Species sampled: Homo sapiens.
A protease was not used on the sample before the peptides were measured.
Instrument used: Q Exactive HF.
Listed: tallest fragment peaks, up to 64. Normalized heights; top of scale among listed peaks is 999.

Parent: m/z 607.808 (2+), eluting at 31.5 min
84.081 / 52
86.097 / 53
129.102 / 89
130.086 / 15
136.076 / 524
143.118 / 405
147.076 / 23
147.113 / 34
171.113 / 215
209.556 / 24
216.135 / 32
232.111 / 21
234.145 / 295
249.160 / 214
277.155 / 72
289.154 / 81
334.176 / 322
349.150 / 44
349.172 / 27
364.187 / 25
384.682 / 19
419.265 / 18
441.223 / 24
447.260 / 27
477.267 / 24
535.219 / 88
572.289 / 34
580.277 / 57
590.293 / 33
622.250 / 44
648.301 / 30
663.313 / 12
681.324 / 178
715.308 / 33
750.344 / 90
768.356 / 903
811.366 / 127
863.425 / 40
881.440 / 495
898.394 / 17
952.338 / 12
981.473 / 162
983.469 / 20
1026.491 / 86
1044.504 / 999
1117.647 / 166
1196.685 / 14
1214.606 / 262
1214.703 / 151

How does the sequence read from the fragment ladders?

Precursor record: m/z 607.808 | charge 2+ | neutral mass 1213.601 Da.

y ladder, read from the C-terminal end, beginning with water plus a proton (19.018):
y1 147.113: +128.095 = K
y2 234.145: +87.032 = S
y3 349.172: +115.027 = D
y4 477.267: +128.095 = K
y5 580.277: +103.010 = C
y6 681.324: +101.047 = T
y7 768.356: +87.032 = S
y8 881.440: +113.084 = L/I
y9 1044.504: +163.064 = Y
From the last y ion to the whole peptide (MH+): 170.10 = a mass that would fit A + V, or G + L/I

Starting from a proton (1.007), the b series reads from the N-terminus:
b2 171.113: +170.106 = a mass that would fit A + V, or G + L/I
b3 334.176: +163.063 = Y
b4 447.260: +113.084 = L/I
b(n) 981.473: +534.213 = a gap (residues unknown)
(MH+ - H2O) less the final b ion: 215.13 = a mass that would fit K + S

That gives (170.106 Da)YLSTCKDSK; these steps do not settle the rest. L stands for leucine or isoleucine, which have the same mass.

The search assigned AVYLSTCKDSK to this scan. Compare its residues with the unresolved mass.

- AV: calculated 170.106, observed 170.106
The whole peptide comes to 1213.601 Da, against 1213.601 measured.

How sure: 0.99
What each peak is: 147.113 y1, 234.145 y2, 349.172 y3, 477.267 y4, 580.277 y5, 681.324 y6, 768.356 y7, 384.682 y7^2, 881.440 y8, 441.223 y8^2, 1044.504 y9, 572.289 y10^2, 171.113 b2, 334.176 b3, 447.260 b4, 981.473 b9, 129.102 y1-H2O, 130.086 y1-NH3, 216.135 y2-H2O, 663.313 y6-H2O, 750.344 y7-H2O, 863.425 y8-H2O, 1026.491 y9-H2O, 143.118 a2, 419.265 a4, 1214.606 precursor, 232.111 int CK, 249.160 int YL-CO, 277.155 int YL, 364.187 int YLS, 84.081 imm K-NH3, 86.097 imm L/I, 136.076 imm Y